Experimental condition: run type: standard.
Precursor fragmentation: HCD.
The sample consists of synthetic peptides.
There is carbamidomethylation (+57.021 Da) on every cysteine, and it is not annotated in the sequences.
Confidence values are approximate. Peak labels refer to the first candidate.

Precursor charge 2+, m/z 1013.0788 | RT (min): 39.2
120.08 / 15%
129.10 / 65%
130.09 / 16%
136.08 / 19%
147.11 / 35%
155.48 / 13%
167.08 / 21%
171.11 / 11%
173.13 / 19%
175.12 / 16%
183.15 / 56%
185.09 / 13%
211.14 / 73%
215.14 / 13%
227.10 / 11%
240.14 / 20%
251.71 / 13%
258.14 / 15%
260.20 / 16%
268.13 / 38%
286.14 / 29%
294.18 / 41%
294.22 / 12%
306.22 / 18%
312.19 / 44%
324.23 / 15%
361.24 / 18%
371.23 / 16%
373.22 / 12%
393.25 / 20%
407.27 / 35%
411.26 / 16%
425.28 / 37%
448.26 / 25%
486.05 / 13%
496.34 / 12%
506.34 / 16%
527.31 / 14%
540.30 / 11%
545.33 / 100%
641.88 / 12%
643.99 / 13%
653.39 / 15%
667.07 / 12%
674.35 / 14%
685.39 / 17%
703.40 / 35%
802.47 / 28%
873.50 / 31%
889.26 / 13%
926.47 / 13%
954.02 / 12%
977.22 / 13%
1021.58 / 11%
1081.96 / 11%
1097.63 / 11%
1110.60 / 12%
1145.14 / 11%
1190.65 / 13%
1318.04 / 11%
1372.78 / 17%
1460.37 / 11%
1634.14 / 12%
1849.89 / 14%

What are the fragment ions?
mz,ion
129.10,y1-H2O
130.09,y1-NH3
147.11,y1
167.08,int PS-H2O
171.11,int AV
183.15,a2
185.09,int PS
211.14,b2
215.14,int LT
240.14,int EK-H2O
258.14,int EK
260.20,y2
268.13,int TPS-H2O
286.14,int TPS
294.18,int PLT-H2O
306.22,b3-H2O
312.19,int PLT
324.23,b3
361.24,y3
407.27,b4-H2O
411.26,int PLTV
425.28,b4
506.34,b5-H2O
527.31,y5-H2O
540.30,int PLTVE
545.33,y5
653.39,b6
685.39,y7-H2O
703.40,y7
802.47,y8
873.50,y9
1097.63,y11-H2O
1372.78,y13

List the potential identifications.
LPLTVEKEEIAVGTPSTLK (confidence 99%)

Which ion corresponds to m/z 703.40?
m/z 703.40 is y7: the last 7 residues (GTPSTLK), charge 1+.